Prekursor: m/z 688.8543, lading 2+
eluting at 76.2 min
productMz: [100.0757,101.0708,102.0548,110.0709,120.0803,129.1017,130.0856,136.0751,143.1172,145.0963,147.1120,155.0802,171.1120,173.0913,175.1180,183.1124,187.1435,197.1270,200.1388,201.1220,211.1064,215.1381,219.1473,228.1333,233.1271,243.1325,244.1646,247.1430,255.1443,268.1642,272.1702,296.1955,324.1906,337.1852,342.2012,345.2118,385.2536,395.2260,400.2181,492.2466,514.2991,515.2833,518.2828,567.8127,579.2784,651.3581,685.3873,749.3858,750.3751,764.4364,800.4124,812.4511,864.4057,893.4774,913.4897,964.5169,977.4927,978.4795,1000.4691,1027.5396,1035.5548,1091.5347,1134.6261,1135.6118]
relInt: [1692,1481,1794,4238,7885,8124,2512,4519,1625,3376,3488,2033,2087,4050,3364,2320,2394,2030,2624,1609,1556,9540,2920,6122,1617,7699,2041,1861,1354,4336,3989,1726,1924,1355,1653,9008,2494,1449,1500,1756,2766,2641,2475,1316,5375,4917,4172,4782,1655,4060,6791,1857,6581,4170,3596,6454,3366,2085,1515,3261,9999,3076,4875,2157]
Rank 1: ATLNLDGISM[Oxidation]PTK (confidence 0.99)
Modified residues: oxidation on M10 | Precursor error: -5.6 ppm | Explained intensity: 38% | Cleavages seen: 9 of 12 | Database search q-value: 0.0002 | From protein: DUOX (MEDL_49121, A0A8S3TS27) | Location: 462-474 | Protein's organism: Mytilus edulis | Observed mass: 1375.694 Da | Residues whose order the peaks leave open: A1-T2, G7-I8, P11-T12
Matched peaks:
| m/z | ion |
|---|---|
| 345.2118 | y3 |
| 129.1017 | y1-H2O |
| 800.4124 | y8-CH4SO |
| 864.4057 | y8 |
| 579.2784 | y5 |
| 749.3858 | y7 |
| 268.1642 | b3-H2O |
| 685.3873 | y7-CH4SO |
| 173.0913 | b2 |
| 913.4897 | y9-CH4SO |
| 147.1120 | y1 |
| 145.0963 | a2 |
| 977.4927 | y9 |
| 1027.5396 | y10-CH4SO |
| 1091.5347 | y10 |
| 515.2833 | y5-CH4SO |
| 130.0856 | y1-NH3 |
| 155.0802 | b2-H2O |
| 492.2466 | y4 |
| 400.2181 | b4 |

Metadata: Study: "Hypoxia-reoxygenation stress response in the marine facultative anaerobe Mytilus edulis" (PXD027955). The sample material stems from Mytilus edulis. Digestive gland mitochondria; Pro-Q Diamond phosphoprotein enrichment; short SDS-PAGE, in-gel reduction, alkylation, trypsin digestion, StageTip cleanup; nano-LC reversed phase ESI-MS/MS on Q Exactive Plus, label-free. Recorded for this sample: material: digestive gland mitochondria; extract: phosphoprotein enrichment; treatment: normoxic control. The peptides result from digestion with trypsin.